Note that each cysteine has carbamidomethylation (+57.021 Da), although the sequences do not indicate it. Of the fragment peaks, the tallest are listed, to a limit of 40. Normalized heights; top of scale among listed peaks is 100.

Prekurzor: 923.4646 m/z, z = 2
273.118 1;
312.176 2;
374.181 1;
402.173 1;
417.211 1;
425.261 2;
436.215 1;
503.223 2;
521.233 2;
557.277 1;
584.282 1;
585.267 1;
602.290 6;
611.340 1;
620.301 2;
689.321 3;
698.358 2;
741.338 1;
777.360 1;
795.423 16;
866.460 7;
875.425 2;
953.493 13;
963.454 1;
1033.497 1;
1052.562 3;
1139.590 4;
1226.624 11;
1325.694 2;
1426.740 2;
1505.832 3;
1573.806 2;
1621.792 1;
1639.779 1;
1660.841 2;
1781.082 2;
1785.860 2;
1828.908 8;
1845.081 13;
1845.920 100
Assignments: 312.176 -> y2 +HR; 425.261 -> y3 +L; 611.340 -> y4 +W; 795.423 -> y6 +PS; 866.460 -> y7 +A; 953.493 -> y8 +S; 1052.562 -> y9 +V; 1139.590 -> y10 +S; 1226.624 -> y11 +S; 1325.694 -> y12 +V; 1426.740 -> y13 +T; 1573.806 -> y14 +F; 1660.841 -> y15 +S; 273.118 -> b3 +ANS; 521.233 -> b5 +FT; 620.301 -> b6 +V; 402.173 -> b4-H2O; 503.223 -> b5-H2O; 602.290 -> b6-H2O; 689.321 -> b7-H2O; 875.425 -> b9-H2O; 1033.497 -> b11-H2O; 1845.920 -> prec
Call: ANSFTVSSVSAPSWLHR [secure, 99%]
Mods: none
Molecular formula: C82H124N24O25
Precursor error: -1.2 ppm
Explained intensity: 81%
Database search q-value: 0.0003
Source protein: Vigilin (Hdlbp, Q8VDJ3)
Order not fixed by the main ion series: A1-N2, P12-S13, H16-R17

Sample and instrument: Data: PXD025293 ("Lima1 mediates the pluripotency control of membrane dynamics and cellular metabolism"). Sample from Mus musculus. Recorded for this sample: treatment: proximity-dependent biotinylation of Lima1 interactors; extract: anti-biotin antibody enrichment of biotinylated peptides. Protease used: trypsin. Mass spectrometer: timsTOF Pro. Charge deconvolution was applied to those fragments whose charge was readable.